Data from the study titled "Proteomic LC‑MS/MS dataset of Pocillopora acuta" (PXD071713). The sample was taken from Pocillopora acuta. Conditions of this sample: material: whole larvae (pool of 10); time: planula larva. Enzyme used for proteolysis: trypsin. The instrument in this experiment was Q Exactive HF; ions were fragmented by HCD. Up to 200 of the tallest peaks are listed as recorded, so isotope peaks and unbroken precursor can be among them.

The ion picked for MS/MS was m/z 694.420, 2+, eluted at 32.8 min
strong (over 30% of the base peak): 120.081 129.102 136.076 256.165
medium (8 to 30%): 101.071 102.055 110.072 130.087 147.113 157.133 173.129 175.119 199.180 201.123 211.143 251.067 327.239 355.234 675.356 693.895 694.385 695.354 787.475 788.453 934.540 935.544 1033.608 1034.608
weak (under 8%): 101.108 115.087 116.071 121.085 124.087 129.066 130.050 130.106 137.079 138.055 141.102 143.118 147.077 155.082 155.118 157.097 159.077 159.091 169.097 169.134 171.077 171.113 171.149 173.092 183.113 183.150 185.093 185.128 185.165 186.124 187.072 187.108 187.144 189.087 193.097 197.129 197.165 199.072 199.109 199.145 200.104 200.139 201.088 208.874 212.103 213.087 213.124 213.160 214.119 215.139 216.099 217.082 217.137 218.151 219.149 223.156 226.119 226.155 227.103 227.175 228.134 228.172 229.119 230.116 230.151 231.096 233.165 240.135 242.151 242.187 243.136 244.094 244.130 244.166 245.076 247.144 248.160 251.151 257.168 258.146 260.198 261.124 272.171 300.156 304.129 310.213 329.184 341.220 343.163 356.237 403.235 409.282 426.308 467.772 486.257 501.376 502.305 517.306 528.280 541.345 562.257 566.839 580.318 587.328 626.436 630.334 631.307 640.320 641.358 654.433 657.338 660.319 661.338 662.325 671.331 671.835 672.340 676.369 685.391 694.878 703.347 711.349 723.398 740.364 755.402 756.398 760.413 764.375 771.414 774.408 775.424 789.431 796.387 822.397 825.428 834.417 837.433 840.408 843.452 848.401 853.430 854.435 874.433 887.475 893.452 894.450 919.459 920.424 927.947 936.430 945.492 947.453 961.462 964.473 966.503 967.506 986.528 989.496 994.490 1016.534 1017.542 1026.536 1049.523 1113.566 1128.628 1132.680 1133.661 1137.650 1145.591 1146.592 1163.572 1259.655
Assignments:
  147.113 y1 +K
  260.198 y2 +I
  501.376 y4 +KL
  787.475 y7 +GND
  934.540 y8 +F
  467.772 y8²⁺
  1033.608 y9 +V
  517.306 y9²⁺
  1132.680 y10 +V
  566.839 y10²⁺
  157.097 b2 +VG
  256.165 b3 +V
  355.234 b4 +V
  887.475 b9
  1128.628 b11 +KL
  130.087 y1-NH3
  242.187 y2-H2O
  755.402 b8-NH3
  129.102 a2
  228.172 a3
  327.239 a4
  403.235 int VVFG
  101.108 K immonium
  120.081 F immonium
  121.085 F immonium 13C
  130.106 a2 13C
  257.168 b3 13C
  356.237 b4 13C
  935.544 y8 13C
  1034.608 y9 13C
Best match: VGVVVFGNDKLIK
Confidence: high, 99%
Chemical formula: C65H110N16O17 | Calculated mass: 1386.8235 Da | Explained intensity: 33% | Bond coverage: 8 of 12 | From protein: ATP synthase subunit alpha (PMEA_00011103, A0AAU9VMV7) | Residues: 114-126 | Specificity: one end was not made by the enzyme